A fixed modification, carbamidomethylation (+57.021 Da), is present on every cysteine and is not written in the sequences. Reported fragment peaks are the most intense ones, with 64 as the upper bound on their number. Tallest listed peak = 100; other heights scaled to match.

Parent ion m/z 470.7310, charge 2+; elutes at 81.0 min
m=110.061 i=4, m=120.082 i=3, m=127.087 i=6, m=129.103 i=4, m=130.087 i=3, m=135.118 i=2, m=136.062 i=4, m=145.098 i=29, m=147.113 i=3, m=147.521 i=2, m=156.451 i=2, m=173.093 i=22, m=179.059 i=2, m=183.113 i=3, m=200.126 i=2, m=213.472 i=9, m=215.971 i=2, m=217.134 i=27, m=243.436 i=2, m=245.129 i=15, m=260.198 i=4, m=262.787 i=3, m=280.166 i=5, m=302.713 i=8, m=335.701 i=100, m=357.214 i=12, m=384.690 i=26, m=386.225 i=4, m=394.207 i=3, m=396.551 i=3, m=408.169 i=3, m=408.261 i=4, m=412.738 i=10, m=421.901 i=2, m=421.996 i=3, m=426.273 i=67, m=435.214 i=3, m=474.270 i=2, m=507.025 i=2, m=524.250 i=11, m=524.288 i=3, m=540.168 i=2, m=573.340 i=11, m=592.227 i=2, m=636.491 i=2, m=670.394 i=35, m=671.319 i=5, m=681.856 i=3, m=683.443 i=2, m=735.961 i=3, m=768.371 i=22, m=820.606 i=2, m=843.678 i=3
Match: ATPFPS[Phospho]LK (99%)
Modifications: phosphorylation on S6
Chemical formula: C41H66N9O14P
Mass error: +0.8 ppm
Share of listed intensity explained: 76%
Cleavages seen: 6 of 7
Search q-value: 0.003
Protein: MAP kinase-activating death domain protein (MADD, Q8WXG6)
Protein positions: 877-884
Species: Homo sapiens
Observed mass: 939.447 Da
Order not fixed by the main ion series: P5-S6
Fragment matches: 120.082 (Imm-F); 129.103 (y1-H2O+); 130.087 (y1-NH3+); 145.098 (a2+); 147.113 (y1+); 173.093 (b2+); 217.134 (int PF-CO); 245.129 (int PF); 260.198 (y2+); 335.701 (y6-H3PO4++); 384.690 (y6++); 386.225 (y7-H3PO4++); 426.273 (y4-H3PO4+); 435.214 (y7++); 524.250 (y4+); 573.340 (y5-H3PO4+); 670.394 (y6-H3PO4+); 671.319 (y5+); 768.371 (y6+)

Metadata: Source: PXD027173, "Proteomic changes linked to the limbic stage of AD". Sampled organism(s): Homo sapiens. Conditions of this sample: material: brain tissue, perirhinal cortex; clinical group: Alzheimer's disease (Braak stage III-IV); extract: Fe(III)-IMAC phosphopeptide enrichment. Digest: trypsin. How were the spectra acquired? On Q Exactive HF, using HCD.